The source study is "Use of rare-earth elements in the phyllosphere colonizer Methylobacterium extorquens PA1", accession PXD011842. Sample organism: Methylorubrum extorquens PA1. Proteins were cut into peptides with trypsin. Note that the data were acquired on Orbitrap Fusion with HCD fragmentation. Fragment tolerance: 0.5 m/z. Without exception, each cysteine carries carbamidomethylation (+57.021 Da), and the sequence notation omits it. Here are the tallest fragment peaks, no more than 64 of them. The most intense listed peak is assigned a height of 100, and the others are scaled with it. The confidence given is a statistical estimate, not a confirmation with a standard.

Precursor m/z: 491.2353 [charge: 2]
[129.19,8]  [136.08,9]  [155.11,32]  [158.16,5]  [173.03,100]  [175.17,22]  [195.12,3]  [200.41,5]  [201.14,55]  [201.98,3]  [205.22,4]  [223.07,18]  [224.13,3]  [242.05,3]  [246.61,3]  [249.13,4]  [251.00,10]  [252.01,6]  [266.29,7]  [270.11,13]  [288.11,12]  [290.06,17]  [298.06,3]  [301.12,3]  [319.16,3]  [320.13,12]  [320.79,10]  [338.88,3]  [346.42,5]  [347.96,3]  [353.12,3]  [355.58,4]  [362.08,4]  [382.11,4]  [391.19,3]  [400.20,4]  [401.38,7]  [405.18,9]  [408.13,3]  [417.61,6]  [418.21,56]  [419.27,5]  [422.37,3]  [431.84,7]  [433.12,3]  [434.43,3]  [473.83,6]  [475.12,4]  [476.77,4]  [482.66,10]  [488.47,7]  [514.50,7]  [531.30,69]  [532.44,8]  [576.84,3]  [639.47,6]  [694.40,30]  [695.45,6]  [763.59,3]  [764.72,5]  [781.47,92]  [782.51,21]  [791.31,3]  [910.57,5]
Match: AESYLQDR
Conf.: 99%
Alternatives: none found
Modified residues: none
Theoretical neutral mass: 980.4563 Da
Error: -0.3 ppm
Explained intensity: 67%
Bonds covered: 7 of 7
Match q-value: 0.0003
Observed mass: 980.456 Da
Order not fixed by the main ion series: none
Assigned peaks: 175.17 (y1), 290.06 (y2), 418.21 (y3), 531.30 (y4), 694.40 (y5), 781.47 (y6), 391.19 (y6 2+), 910.57 (y7), 201.14 (b2), 288.11 (b3), 158.16 (y1-NH3), 400.20 (y3-H2O), 270.11 (b3-H2O), 433.12 (b4-H2O), 173.03 (a2), 136.08 (immonium Y), 419.27 (y3 M+1), 532.44 (y4 M+1), 695.45 (y5 M+1), 782.51 (y6 M+1)